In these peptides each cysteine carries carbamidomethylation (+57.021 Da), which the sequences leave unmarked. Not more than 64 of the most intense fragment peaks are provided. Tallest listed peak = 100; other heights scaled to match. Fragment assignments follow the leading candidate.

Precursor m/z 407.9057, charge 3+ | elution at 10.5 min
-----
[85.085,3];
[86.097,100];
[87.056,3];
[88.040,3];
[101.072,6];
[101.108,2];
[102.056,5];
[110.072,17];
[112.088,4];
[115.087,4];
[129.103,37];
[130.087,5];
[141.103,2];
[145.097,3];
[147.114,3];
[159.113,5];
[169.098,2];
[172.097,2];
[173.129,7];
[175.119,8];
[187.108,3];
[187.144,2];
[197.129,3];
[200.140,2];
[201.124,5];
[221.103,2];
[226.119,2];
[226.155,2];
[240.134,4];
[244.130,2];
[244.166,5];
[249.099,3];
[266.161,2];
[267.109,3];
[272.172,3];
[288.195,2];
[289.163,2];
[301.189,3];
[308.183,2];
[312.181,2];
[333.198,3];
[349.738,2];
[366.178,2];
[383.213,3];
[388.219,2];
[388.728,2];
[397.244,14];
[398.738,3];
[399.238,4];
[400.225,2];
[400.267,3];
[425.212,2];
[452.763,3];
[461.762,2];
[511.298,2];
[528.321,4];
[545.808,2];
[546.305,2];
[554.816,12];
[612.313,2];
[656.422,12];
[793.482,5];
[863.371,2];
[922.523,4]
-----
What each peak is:
147.114: y1+
244.166: y2+
400.267: y3+
528.321: y4+
656.422: y5+
793.482: y6+
397.244: y6++
922.523: y7+
461.762: y7++
511.298: y8++
554.816: y9++
201.124: b2+
129.103: y1-H2O+
130.087: y1-NH3+
226.155: y2-H2O+
388.728: y6-NH3++
452.763: y7-H2O++
545.808: y9-H2O++
546.305: y9-NH3++
173.129: a2+
159.113: int SV-CO
169.098: int SV-H2O
187.108: int SV
249.099: int EH-H2O
266.161: int HK
267.109: int EH
366.178: int VEH
86.097: Imm-L/I
101.072: Imm-Q
101.108: Imm-K
102.056: Imm-E
110.072: Imm-H
112.088: Imm-R-NH3
Top hit: LSVEHKQRPK
ID confidence: almost certain, 99%
Formula: C53H92N18O15; Monoisotopic mass: 1220.6990 Da; Error: -3.0 ppm; Matched intensity: 78%; Protein: Protein flightless-1 homolog (FLII, Q13045); Position in protein: 747-756; Species: Homo sapiens; Measured neutral mass: 1220.695 Da; Residues whose order the peaks leave open: none
Probable co-eluting peptide: SLSHSPGK/2 at m/z 406.72, with y3+ 301.189, y4+ 388.219, b4+ 425.212, y6+ 612.313

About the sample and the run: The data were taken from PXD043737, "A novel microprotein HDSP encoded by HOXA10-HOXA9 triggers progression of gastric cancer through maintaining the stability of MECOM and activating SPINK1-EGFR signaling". Sample species: Homo sapiens. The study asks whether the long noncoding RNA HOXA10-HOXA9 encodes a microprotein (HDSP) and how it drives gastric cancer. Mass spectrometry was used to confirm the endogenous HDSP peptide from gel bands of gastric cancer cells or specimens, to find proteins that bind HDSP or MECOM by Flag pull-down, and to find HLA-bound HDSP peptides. The digestion used trypsin. Fragmentation was carried out by HCD, with Q Exactive HF as the instrument.